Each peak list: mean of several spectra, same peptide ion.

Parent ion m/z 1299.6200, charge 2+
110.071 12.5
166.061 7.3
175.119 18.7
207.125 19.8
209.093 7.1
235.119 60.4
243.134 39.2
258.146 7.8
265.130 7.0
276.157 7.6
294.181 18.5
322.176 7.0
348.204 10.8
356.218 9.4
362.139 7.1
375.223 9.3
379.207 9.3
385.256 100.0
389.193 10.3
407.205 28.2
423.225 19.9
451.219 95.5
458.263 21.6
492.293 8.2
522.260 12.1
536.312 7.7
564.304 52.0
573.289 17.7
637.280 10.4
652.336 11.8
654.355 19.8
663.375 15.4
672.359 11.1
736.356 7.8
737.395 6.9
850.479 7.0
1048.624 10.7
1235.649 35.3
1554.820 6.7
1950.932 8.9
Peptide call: ATPHINAEM[Oxidation]GDFADVVLM[Oxidation]PGDPLR
Confidence in the match: tentative
Competing matches: n/a
Peak assignments: immonium H 110.071, y1 175.119, internal PHI 348.204, a4 379.207, y3 385.256, b4-H2O 389.193, b4 407.205, y6 654.355, y7-CH4SO 737.395, y8-CH4SO 850.479, y10-CH4SO 1048.624

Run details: Taxonomy: Escherichia coli. For these spectra the fragmentation method was HCD.